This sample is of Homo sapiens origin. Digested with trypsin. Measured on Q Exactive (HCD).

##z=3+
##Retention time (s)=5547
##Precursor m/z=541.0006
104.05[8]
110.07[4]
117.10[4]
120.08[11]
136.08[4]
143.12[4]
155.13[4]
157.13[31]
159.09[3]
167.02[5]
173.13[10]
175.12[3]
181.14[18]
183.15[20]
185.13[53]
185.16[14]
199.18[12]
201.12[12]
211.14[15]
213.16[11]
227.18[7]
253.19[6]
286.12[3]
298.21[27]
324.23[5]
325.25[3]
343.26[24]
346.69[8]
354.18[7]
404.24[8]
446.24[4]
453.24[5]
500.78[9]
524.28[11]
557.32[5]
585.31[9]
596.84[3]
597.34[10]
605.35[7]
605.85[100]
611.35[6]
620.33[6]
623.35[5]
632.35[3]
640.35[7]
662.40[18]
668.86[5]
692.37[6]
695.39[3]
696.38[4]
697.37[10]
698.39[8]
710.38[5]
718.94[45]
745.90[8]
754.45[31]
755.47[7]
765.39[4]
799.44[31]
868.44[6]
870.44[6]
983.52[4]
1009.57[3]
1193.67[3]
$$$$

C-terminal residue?
R = arginine.

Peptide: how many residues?
Number of residues: 14.

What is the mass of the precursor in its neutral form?
M = (m/z − 1.00728) × 3 = 1619.980 Da.

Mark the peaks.
157.13 is a2 | 181.14 is y1 | 183.15 is internal LP-CO | 185.13 is b2 | 199.18 is internal LL-CO | 211.14 is internal LP | 227.18 is internal LL | 298.21 is b3 | 324.23 is internal LLP | 325.25 is y2-H2O | 343.26 is y2 | 500.78 is y8++ | 557.32 is y9++ | 596.84 is y10-H2O++ | 597.34 is y10-NH3++ | 605.85 is y10++ | 662.40 is y11++ | 718.94 is y12++ | 754.45 is y13++ | 1193.67 is y10-NH3

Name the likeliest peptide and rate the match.
IALLPLLQAETDR[Label:13C(6)]R[Label:13C(6)] [0.99]

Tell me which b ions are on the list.
b2 and b3.

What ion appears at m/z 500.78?
You are looking at y8++ at m/z 500.78, which corresponds to the last 8 residues (LQAETDRR), charge 2+.